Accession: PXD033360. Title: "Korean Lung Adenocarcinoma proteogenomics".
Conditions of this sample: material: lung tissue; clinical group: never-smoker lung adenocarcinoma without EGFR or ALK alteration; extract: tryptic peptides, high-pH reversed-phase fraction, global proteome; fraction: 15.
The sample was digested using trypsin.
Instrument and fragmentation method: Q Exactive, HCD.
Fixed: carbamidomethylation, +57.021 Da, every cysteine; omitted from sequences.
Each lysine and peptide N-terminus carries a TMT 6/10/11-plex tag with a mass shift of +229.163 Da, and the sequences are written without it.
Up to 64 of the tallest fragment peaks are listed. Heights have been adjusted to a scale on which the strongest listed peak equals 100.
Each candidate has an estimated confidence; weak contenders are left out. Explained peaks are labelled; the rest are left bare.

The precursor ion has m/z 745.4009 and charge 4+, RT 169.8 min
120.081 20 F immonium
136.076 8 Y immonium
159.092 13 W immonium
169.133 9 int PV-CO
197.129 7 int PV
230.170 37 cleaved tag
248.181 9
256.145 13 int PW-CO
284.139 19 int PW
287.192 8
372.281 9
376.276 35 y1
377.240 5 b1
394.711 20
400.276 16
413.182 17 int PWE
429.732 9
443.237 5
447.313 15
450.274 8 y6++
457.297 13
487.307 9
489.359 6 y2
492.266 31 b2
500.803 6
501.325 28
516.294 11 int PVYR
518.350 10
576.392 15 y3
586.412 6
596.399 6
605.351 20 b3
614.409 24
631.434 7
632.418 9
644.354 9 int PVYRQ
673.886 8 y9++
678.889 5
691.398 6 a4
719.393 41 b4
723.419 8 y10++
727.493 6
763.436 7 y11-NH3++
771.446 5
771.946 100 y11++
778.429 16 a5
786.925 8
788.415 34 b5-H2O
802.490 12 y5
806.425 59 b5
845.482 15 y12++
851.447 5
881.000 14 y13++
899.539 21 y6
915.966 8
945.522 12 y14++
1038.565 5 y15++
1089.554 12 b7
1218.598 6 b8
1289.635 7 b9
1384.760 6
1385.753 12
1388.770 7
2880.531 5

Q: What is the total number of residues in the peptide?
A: Residue count: 21.

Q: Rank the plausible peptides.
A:
* FDLNSPWEAFPVYRQPPESLK	confident, 99%

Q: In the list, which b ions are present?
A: b1, b2, b3, b4, b5, b7, b8 and b9.

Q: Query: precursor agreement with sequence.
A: The calculated value is m/z 745.4009, and the resulting error is 0.0 ppm.

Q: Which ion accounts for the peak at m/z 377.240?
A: m/z 377.240 is b1: the first residue (F), charge 1+.